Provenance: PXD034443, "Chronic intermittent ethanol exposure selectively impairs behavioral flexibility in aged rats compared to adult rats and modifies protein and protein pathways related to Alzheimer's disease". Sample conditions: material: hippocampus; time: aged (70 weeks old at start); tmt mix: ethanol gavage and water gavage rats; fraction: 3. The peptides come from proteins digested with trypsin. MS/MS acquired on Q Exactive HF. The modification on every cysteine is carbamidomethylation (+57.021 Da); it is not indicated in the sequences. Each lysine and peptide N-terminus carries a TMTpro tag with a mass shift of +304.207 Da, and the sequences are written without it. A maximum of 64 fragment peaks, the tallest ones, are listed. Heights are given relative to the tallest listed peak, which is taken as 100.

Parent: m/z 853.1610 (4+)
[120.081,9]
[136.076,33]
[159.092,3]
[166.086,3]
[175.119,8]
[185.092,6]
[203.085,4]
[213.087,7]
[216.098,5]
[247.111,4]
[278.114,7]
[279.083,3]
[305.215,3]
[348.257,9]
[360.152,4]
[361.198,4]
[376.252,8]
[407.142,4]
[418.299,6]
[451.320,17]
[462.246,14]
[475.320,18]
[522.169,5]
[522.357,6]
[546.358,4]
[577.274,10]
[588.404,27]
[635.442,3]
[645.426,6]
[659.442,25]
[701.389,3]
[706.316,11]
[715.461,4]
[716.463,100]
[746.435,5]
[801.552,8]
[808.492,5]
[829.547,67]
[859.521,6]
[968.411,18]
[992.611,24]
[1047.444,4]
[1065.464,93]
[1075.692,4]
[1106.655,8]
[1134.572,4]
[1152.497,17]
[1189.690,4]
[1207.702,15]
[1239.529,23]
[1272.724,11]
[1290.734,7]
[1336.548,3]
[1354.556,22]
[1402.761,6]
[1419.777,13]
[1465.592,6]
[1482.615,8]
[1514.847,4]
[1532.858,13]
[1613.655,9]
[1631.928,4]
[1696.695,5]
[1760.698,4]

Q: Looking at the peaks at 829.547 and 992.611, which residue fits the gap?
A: The gap equals 163.064 and corresponds to tyrosine (Y), which has a residue mass of 163.063.

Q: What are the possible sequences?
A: AVLAGIYNTTELVM(+15.99)MQDSSPDFEDTWR
Confidence in the match: strong, 95%
Competing matches: none

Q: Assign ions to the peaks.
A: b(5) (716.463), y(8) (1065.464), b(6) (829.547), immonium Y (136.076), b(3) (588.404), b(4) (659.442), b(7) (992.611), y(10) (1239.529), y(11) (1354.556), y(7) (968.411), b(2) (475.320), y(9) (1152.497), b(9) (1207.702), y(3) (462.246), b(11)-H2O (1419.777), b(12)-H2O (1532.858), y(5) (706.316), y(4) (577.274), a(1) (348.257), y(13) (1613.655), immonium F (120.081), y(1) (175.119), b(8) (1106.655), a(6) (801.552), y(12) (1482.615), b(1) (376.252), internal-PD (213.087), b(10)-H2O (1290.734), internal-YN (278.114), y(12)-NH3 (1465.592), internal-SP (185.092), internal-NT (216.098), y(14)-CH4SO (1696.695), internal-M(+15.99)MQD (522.169), y(8)-H2O (1047.444), internal-VM(+15.99) (247.111), y(14) (1760.698), internal-M(+15.99)MQ (407.142), b(13)-H2O (1631.928), y(2) (361.198), b(9)-H2O (1189.690), y(11)-H2O (1336.548), internal-M(+15.99)M (279.083), intact tag (305.215), immonium W (159.092)

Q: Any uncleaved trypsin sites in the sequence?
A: No missed sites.

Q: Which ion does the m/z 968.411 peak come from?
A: Identity of m/z 968.411: y(7) - the last 7 residues (DFEDTWR), charge 1+.

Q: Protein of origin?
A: Ubiquinone biosynthesis protein COQ9, mitochondrial (Coq9, Q68FT1), residues 239 to 265; it is shared, with other genes numbering 1.